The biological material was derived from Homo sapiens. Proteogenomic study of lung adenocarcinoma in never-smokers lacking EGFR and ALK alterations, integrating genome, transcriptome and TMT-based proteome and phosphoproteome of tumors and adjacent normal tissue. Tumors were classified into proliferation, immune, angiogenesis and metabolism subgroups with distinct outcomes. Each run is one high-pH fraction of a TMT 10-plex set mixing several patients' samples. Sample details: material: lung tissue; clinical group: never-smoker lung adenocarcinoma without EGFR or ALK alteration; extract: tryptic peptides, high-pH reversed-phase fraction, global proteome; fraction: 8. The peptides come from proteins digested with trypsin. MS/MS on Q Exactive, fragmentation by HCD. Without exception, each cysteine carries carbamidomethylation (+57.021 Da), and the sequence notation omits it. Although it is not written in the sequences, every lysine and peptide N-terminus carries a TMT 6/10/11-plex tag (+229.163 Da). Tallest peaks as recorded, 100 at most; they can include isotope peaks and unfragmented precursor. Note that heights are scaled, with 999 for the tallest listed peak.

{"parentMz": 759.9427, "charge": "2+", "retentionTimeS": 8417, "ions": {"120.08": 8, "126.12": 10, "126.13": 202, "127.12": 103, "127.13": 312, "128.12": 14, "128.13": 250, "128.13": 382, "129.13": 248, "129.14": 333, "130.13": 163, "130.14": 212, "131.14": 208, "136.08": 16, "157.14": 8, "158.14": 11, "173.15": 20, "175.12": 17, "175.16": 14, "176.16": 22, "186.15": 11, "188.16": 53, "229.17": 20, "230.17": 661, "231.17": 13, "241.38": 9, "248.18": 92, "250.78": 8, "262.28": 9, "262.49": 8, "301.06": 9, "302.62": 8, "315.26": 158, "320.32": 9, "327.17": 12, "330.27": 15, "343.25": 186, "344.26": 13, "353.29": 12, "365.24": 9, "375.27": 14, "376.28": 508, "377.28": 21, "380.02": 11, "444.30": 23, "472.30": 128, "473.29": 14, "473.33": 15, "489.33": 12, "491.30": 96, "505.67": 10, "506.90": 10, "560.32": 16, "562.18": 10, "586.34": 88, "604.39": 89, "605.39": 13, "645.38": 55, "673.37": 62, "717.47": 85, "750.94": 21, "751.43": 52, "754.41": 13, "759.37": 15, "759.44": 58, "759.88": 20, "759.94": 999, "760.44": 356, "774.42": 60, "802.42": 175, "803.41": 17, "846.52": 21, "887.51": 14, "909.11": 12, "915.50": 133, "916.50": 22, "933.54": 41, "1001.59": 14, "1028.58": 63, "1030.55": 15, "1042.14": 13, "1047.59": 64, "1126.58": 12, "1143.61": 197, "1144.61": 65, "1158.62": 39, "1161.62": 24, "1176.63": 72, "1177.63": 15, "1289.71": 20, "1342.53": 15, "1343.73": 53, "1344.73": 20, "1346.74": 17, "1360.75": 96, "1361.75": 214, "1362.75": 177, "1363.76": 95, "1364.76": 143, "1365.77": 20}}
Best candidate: IENSELLDK (prob. 99%)
Mods: only the fixed ones
Elemental formula: C61[13C]8H117N13[15N]2O22
Monoisotopic mass: 1517.8707 Da
Mass error: +0.1 ppm
Intensity explained: 82%
Bond coverage: 8 of 8
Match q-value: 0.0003
Assigned peaks: 126.12 = tag reporter; 126.13 = tag reporter; 127.12 = tag reporter; 127.13 = tag reporter; 128.12 = tag reporter; 128.13 = tag reporter; 128.13 = tag reporter; 129.13 = tag reporter; 129.14 = tag reporter; 130.13 = tag reporter; 130.14 = tag reporter; 131.14 = tag reporter; 230.17 = cleaved tag; 231.17 = cleaved tag+i; 315.26 = a1; 343.25 = b1; 344.26 = b1+i; 376.28 = y1; 377.28 = y1+i; 444.30 = a2; 472.30 = b2; 473.29 = y2-H2O; 491.30 = y2; 586.34 = b3; 604.39 = y3; 605.39 = y3+i; 645.38 = a4; 673.37 = b4; 717.47 = y4; 750.94 = p-H2O²⁺; 751.43 = p-NH3²⁺; 759.94 = p²⁺; 760.44 = p²⁺+i; 774.42 = a5; 802.42 = b5; 803.41 = b5+i; 846.52 = y5; 915.50 = b6; 916.50 = b6+i; 933.54 = y6; 1028.58 = b7; 1047.59 = y7; 1126.58 = b8-NH3; 1143.61 = b8; 1144.61 = b8+i; 1158.62 = y8-H2O; 1176.63 = y8; 1177.63 = y8+i